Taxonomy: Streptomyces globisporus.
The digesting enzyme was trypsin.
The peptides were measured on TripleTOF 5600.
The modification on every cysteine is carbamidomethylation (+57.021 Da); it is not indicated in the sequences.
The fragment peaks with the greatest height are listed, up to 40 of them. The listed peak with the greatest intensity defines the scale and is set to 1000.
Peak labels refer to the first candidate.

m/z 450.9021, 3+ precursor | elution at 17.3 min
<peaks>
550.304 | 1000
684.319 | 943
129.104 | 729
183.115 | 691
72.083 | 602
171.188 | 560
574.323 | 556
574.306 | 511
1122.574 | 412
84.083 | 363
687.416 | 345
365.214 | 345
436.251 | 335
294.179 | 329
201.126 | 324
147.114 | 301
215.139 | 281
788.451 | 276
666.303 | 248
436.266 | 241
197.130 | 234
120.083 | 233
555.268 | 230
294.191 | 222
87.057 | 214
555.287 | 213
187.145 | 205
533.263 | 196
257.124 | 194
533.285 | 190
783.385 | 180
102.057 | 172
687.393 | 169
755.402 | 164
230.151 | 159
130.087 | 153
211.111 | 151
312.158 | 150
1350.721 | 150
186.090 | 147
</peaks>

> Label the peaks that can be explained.
y1	147.114
y2	294.179
y3	365.214
y3++	183.115
y4	436.251
y5	550.304
y10	1122.574
y1-NH3	130.087
y5-NH3	533.263
b2-H2O	211.111
b3-H2O	312.158
b5-H2O	555.268
b6-H2O	684.319
b7-H2O	783.385
a2	201.126
int(TK)	230.151
int(NAA)	257.124
imm(V)	72.083
imm(F)	120.083

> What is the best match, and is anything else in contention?
EVTKDEVNAAFK
How sure: 99%
Runners-up: n/a

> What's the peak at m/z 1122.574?
Assignment for m/z 1122.574: y10, i.e. the last 10 residues (TKDEVNAAFK), charge 1+.

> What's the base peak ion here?
You are looking at y5 at m/z 550.304, which corresponds to the last 5 residues (NAAFK), charge 1+.